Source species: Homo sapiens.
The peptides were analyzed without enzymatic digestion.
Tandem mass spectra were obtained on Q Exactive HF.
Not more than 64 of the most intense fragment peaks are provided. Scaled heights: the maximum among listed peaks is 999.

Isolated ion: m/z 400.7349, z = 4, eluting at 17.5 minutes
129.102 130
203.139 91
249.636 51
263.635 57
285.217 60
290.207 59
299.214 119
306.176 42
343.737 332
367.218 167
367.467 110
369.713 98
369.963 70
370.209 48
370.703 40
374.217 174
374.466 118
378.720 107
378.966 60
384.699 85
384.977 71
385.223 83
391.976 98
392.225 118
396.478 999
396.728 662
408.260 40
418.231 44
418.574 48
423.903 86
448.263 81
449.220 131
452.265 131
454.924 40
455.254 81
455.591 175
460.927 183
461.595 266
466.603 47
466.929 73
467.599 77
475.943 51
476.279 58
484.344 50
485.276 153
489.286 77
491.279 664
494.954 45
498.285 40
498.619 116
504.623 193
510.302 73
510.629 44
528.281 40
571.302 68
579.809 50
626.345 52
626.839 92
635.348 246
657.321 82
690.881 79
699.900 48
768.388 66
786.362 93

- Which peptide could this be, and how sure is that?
  KERELEEARKKLA (confidence 0.99)

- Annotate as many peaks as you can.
  203.139: y2, 263.635: b4-NH3++, 343.737: y6++, 384.699: b6-NH3++, 396.478: precursor-NH3++++, 396.728: precursor-NH3++++ iso1, 408.260: y7++, 423.903: b10+++, 448.263: y11+++, 449.220: b7-NH3++, 466.603: b11+++, 491.279: y12+++, 528.281: int(EREL), 571.302: b9++, 626.345: b10-H2O++, 626.839: b10-NH3++, 635.348: b10++, 690.881: b11-NH3++, 768.388: b6-NH3

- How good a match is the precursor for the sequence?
  The deviation from the calculated m/z of 400.7349 is +0.1 ppm.